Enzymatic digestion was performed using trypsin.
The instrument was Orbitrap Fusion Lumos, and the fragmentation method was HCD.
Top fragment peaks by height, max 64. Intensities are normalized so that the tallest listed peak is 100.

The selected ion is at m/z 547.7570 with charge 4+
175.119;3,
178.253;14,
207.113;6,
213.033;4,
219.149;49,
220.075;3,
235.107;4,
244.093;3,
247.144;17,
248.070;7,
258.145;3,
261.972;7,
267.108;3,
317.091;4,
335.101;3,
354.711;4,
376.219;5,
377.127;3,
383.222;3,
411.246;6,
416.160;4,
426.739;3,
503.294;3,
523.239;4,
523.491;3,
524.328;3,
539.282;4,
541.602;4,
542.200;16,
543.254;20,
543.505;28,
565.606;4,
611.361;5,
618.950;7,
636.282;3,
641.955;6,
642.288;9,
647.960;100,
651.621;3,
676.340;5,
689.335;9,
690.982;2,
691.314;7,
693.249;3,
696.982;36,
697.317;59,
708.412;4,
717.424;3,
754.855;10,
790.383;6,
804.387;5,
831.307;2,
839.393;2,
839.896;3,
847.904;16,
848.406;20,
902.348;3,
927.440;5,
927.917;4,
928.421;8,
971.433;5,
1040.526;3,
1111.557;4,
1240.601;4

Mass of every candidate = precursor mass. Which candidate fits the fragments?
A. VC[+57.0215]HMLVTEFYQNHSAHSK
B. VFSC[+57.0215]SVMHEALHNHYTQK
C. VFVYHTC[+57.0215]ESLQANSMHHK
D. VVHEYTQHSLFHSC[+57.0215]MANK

The answer is VFSC[+57.0215]SVMHEALHNHYTQK, option B.

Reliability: 0.99
Assigned peaks:
m/z 207.113: FS-CO internal
m/z 219.149: a2
m/z 220.075: SC[+57.0215]-CO internal
m/z 235.107: FS internal
m/z 247.144: b2
m/z 248.070: SC[+57.0215] internal
m/z 258.145: y2-NH3
m/z 267.108: HE internal
m/z 317.091: SC[+57.0215]S-H2O internal
m/z 335.101: SC[+57.0215]S internal
m/z 376.219: y3
m/z 539.282: y4
m/z 543.254: p-H2O^4
m/z 543.505: p-NH3^4
m/z 565.606: y14^3
m/z 618.950: y15^3
m/z 647.960: y16^3
m/z 676.340: y5
m/z 689.335: y11^2
m/z 696.982: y17^3
m/z 697.317: y17^3 iso1
m/z 754.855: y12^2
m/z 790.383: y6
m/z 804.387: y13^2
m/z 839.393: y14-NH3^2
m/z 839.896: y14-NH3^2 iso1
m/z 847.904: y14^2
m/z 848.406: y14^2 iso1
m/z 927.440: y7
m/z 927.917: y15^2
m/z 928.421: y15^2 iso1
m/z 971.433: y16^2
m/z 1040.526: y8
m/z 1111.557: y9
m/z 1240.601: y10